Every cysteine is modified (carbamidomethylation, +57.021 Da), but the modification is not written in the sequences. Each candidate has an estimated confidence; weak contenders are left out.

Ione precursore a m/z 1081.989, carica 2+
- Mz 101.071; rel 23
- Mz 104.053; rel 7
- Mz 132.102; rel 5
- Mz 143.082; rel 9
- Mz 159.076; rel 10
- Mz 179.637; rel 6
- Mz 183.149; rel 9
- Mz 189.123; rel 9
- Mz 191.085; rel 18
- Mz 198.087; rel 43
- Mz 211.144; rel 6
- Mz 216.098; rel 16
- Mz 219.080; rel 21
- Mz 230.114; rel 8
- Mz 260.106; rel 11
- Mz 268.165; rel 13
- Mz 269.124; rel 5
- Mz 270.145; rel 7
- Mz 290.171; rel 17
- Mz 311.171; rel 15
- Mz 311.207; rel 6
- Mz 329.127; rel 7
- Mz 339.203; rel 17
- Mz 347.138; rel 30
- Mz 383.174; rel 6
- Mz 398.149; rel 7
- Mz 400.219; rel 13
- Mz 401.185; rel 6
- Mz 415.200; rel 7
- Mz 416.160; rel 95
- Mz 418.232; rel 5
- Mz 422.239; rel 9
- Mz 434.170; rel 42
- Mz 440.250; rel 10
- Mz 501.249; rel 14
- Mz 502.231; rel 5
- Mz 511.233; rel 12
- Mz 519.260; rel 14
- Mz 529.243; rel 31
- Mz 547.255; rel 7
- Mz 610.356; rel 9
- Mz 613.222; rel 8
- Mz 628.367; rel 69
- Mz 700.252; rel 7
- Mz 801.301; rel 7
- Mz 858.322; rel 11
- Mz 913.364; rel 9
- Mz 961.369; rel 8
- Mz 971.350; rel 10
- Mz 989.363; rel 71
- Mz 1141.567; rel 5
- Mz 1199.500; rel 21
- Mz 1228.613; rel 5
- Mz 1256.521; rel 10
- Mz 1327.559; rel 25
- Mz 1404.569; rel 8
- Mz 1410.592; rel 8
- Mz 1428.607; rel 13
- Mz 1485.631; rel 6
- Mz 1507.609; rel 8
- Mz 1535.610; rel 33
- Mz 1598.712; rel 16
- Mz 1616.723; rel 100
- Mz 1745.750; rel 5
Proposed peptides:
1) SMQSIPCMSHSTGMPLGATGL: 99%
Modified residues: only the fixed ones
Chemical formula: C88H147N25O30S4
Theoretical neutral mass: 2161.9629 Da
Share of listed intensity explained: 70%
Order not shown by the fragments: S1-M2, P6-S9, H10-G13, P15-L16, G17-A18
Annotated peaks: y16 (1616.72); b4-18 (416.16); y7 (628.37); internal-QS-18 (198.09); b4 (434.17); b14 (1535.61); b5-18 (529.24); b3 (347.14); Imm-Q (101.07); b2 (219.08); a2 (191.09); internal-PLGA (339.20); y3 (290.17); y16-18 (1598.71); internal-QS (216.10); a5 (519.26); internal-PLG (268.17); y5-18 (400.22); internal-MQ (260.11); internal-PLGAT (440.25); internal-TG (159.08); internal-IP-28 (183.15); y7-18 (610.36); y2 (189.12); internal-PCMSH (613.22); b13 (1404.57); a14 (1507.61); internal-GAT (230.11); Imm-M (104.05); b3-18 (329.13); b5 (547.26); internal-PCMSHS (700.25); internal-IP (211.14); b16 (1745.75); y5 (418.23); y12 (1141.57); y1 (132.10)

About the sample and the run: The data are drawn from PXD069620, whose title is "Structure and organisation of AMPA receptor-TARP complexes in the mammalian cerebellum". Source species: Sus scrofa domesticus. Recorded for this sample: material: cerebellar synaptosome AMPA receptor complexes; treatment: GluA4 nanobody (Nb74) pull-down. Digestion of the proteins employed trypsin. The spectra come from Q Exactive Plus, and fragmentation was by HCD.